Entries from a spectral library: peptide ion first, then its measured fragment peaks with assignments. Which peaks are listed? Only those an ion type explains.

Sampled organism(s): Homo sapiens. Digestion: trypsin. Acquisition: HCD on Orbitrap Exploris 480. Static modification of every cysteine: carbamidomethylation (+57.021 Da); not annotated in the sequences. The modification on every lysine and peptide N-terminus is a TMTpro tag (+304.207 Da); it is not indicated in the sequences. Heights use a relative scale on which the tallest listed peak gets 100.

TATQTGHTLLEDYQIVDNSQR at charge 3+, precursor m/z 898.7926
110.071	100	immonium H
136.076	8	immonium Y
167.093	11	int GH-CO
175.119	22	y1+
187.144	4	int TL-CO
195.088	7	int GH
215.139	4	int TL
230.113	4	int TQ
239.114	7	int HT
296.136	5	int TGH
305.214	7	intact tag
390.210	5	y3+
406.262	8	b1+
477.299	10	b2+
487.228	7	y4-NH3+
501.270	38	b7++
504.252	55	y4+
542.789	51	b8-H2O++
551.794	53	b8++
578.347	14	b3+
599.331	18	b9-H2O++
608.336	12	b9++
619.279	14	y5+
664.878	9	b10++
706.405	21	b4+
718.348	18	y6+
786.913	14	b12++
807.453	17	b5+
831.431	14	y7+
846.466	7	b6-H2O+
864.475	55	b6+
942.465	5	y8-NH3+
959.491	12	y8+
1122.554	39	y9+
1237.581	22	y10+
1348.617	5	y11-H2O+
1366.624	29	y11+
1479.707	26	y12+
1592.791	17	y13+
1693.840	13	y14+
Match confidence: 0.99

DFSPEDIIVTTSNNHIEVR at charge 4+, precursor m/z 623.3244
110.071	14	immonium H
120.081	12	immonium F
157.097	5	int SP-CO
158.092	5	y1-NH3+
173.128	10	int VT-CO
175.108	8	int TT-CO
175.119	26	y1+
183.113	8	int VT-H2O
185.092	8	int SP
185.165	23	int IV-CO
199.108	16	int PE-CO
199.180	8	int II-CO
201.123	26	int VT
203.102	4	int TT
213.160	10	int IV
227.102	20	int PE
227.175	5	int II
229.118	14	int DI
245.077	8	int ED
274.187	39	y2+
305.214	4	intact tag
327.190	3	y5++
342.129	72	int PED
342.201	6	int DII
403.230	20	y3+
420.241	43	b1+
441.233	4	y7++
455.213	6	int PEDI
476.236	4	y8-NH3++
484.749	12	y8++
516.314	21	y4+
526.760	5	y9-NH3++
535.272	16	y9++
539.315	9	a2+
567.309	37	b2+
577.284	4	y10-NH3++
585.796	17	y10++
626.348	16	a3+
635.330	9	y11++
636.331	31	b3-H2O+
653.374	18	y5+
654.341	100	b3+
750.393	3	y6-NH3+
767.415	12	y6+
864.433	3	y7-NH3+
880.439	6	b5+
881.457	15	y7+
951.465	5	y8-NH3+
968.490	26	y8+
995.464	59	b6+
1052.514	4	y9-NH3+
1069.538	22	y9+
1108.548	9	b7+
1153.562	4	y10-NH3+
1170.585	30	y10+
1269.655	11	y11+
Match confidence: 0.99

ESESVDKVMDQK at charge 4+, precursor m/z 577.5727
159.113	19	int SV-CO
187.108	16	int SV
215.102	15	int VD
247.075	7	int MD
281.679	9	y2-NH3++
302.134	12	int SVD
305.214	100	intact tag
434.257	42	b1+
451.320	77	y1+
503.278	14	b2-H2O+
504.383	6	int KV-CO
520.341	6	int DK-CO
521.289	30	b2+
532.378	5	int KV
548.336	52	int DK
561.370	6	y2-H2O+
562.351	26	y2-NH3+
579.378	42	y2+
622.337	12	a3+
632.321	6	b3-H2O+
647.404	19	int VDK
650.331	79	b3+
676.396	5	y3-H2O+
677.377	5	y3-NH3+
683.379	5	b7-H2O++
692.384	98	b7++
694.405	69	y3+
709.369	9	a4+
719.353	79	b4-H2O+
734.438	5	int SVDK
736.426	7	y7++
737.364	85	b4+
741.918	20	b8++
778.445	5	int DKVM
808.437	5	a5+
825.446	33	y4+
836.431	8	b5+
924.516	5	y5+
951.458	27	b6+
Match confidence: 0.99